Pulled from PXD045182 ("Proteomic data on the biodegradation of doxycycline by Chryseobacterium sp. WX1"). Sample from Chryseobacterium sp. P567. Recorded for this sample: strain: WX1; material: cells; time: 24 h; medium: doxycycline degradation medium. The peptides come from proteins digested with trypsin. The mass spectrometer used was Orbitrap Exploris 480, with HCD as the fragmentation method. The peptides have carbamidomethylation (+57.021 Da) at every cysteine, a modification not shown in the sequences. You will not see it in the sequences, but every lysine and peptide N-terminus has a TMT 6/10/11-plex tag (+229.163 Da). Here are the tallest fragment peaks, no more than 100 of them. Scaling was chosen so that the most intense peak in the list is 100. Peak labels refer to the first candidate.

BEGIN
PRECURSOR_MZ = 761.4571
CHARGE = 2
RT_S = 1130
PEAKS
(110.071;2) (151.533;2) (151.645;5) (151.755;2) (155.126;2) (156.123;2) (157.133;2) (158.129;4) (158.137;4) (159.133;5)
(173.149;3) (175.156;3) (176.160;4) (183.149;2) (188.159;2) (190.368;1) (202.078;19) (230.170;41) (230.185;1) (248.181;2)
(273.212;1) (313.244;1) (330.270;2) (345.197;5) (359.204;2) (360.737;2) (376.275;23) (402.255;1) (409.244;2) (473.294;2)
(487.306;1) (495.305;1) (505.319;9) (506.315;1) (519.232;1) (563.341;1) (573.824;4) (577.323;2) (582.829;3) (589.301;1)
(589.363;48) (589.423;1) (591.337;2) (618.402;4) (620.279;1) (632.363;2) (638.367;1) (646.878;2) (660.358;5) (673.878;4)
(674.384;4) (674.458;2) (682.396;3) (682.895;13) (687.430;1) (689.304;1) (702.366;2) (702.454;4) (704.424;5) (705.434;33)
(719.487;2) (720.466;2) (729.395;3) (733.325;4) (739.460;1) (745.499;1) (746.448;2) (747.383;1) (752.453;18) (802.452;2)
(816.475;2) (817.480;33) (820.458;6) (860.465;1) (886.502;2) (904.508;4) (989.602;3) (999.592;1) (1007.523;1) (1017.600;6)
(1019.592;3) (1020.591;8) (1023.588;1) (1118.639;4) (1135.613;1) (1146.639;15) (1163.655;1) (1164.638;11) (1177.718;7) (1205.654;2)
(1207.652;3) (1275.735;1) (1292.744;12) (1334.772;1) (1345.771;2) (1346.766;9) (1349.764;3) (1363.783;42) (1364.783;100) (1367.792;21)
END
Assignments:
230.17 → whole tag
345.20 → b1
376.28 → y1
487.31 → y2-H2O
505.32 → y2
573.82 → b6++
589.36 → y6++
618.40 → y3
674.46 → a2
687.43 → y4-H2O
702.45 → b2
705.43 → y4
752.45 → prec-H2O++
802.45 → y5-H2O
817.48 → b3
820.46 → y5
886.50 → b4-H2O
904.51 → b4
989.60 → a5
999.59 → b5-H2O
1017.60 → b5
1118.64 → a6
1146.64 → b6
1177.72 → y6
Match: DKDSIEK (0.99)
Modifications: only the fixed ones; Chemical formula: C58[13C]12H119N12[15N]3O21; Theoretical neutral mass: 1520.9019 Da; Error: -1.5 ppm; Backbone bonds with an ion: 6 of 6; Measured neutral mass: 1520.900 Da; Residues the ladder does not order: none